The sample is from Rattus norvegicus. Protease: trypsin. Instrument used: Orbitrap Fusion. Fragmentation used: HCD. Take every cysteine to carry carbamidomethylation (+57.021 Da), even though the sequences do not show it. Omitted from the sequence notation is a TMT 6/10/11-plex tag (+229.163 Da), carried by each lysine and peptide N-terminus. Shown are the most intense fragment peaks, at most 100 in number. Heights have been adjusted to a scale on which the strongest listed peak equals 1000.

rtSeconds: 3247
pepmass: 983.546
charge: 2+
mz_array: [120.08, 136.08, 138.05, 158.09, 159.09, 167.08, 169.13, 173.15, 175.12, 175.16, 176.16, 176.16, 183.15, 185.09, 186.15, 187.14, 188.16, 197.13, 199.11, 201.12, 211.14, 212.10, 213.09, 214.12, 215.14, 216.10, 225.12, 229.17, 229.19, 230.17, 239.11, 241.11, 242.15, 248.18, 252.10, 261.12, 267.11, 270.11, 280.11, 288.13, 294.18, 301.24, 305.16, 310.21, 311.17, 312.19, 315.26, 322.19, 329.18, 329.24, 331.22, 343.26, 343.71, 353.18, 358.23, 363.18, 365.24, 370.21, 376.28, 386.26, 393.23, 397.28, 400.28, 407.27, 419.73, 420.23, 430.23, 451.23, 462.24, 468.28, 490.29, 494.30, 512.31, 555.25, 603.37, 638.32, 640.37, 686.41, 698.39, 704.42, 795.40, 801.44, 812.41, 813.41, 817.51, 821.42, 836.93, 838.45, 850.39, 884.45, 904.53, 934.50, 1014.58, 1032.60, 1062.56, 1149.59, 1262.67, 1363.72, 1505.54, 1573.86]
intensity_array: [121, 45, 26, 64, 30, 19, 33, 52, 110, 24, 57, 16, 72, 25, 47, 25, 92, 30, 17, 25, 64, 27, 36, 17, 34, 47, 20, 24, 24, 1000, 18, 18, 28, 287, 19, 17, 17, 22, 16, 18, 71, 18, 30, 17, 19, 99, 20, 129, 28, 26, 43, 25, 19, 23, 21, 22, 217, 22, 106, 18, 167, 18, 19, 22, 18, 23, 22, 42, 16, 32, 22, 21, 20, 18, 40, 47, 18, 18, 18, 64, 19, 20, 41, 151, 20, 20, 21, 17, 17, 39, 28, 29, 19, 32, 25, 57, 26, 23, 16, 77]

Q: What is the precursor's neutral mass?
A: 1965.077 Da, from (m/z − 1.00728) × 2.

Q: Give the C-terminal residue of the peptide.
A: Arginine (R).

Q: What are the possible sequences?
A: {"YPLTISQLQIEEFR": "99%"}

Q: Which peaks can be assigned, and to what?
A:
* 120.08 = immonium F
* 136.08 = immonium Y
* 158.09 = y1-17
* 175.12 = y1
* 230.17 = intact tag
* 294.18 = internal-PLT-18
* 305.16 = y2-17
* 311.17 = internal-ISQ-18
* 312.19 = internal-PLT
* 322.19 = y2
* 329.18 = internal-ISQ
* 365.24 = a1
* 370.21 = internal-QLQ
* 393.23 = b1
* 430.23 = internal-TISQ
* 451.23 = y3
* 490.29 = b2
* 512.31 = internal-PLTIS
* 603.37 = b3
* 640.37 = internal-PLTISQ
* 686.41 = b4-18
* 704.42 = b4
* 817.51 = b5
* 821.42 = y6
* 904.53 = b6
* 934.50 = y7
* 1014.58 = b7-18
* 1032.60 = b7
* 1062.56 = y8
* 1149.59 = y9
* 1262.67 = y10
* 1363.72 = y11
* 1573.86 = y13

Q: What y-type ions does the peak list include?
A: y1, y2, y3, y6, y7, y8, y9, y10, y11 and y13.

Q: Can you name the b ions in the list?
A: b1, b2, b3, b4, b5, b6 and b7.

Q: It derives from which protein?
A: Carbonic anhydrase-related protein (Ca8, Q5PPN4), residues 238 to 251.

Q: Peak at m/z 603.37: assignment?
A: It is b3 at m/z 603.37: the first 3 residues (YPL), charge 1+.